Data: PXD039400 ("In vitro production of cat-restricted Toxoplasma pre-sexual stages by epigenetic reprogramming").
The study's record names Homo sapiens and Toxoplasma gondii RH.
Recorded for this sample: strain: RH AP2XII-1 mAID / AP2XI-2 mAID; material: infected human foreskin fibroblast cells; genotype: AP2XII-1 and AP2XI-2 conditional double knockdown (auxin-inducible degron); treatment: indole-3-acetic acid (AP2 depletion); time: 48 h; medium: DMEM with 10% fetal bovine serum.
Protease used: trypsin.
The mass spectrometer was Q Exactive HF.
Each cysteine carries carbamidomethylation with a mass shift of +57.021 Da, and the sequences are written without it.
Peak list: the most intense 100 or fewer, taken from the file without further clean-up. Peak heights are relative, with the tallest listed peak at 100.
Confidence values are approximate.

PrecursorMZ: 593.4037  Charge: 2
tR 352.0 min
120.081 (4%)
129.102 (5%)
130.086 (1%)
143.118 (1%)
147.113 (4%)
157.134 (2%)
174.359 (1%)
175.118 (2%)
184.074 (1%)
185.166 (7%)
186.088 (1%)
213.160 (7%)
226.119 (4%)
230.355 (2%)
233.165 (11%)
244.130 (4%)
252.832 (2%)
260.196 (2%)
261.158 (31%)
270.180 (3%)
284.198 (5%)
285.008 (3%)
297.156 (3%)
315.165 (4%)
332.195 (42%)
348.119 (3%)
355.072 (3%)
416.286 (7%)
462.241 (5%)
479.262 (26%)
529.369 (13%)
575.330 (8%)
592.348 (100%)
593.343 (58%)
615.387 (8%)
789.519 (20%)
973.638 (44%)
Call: LVALFILGVLK
Assignment confidence: high, 99%
Modified residues: none | Monoisotopic mass: 1184.7897 Da | Mass error: +2.7 ppm | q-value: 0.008 | From protein: Putative transport protein Sec24 (BN1205_027670, B9PS36) | Protein's organism: Toxoplasma gondii | Precursor neutral mass: 1184.793 Da
Explained peaks:
120.081,imm F
129.102,y1-H2O
130.086,y1-NH3
147.113,y1
185.166,a2
213.160,b2
260.196,y2
270.180,internal LGV
284.198,b3
332.195,internal ALF
416.286,y4
529.369,y5
789.519,y7
973.638,y9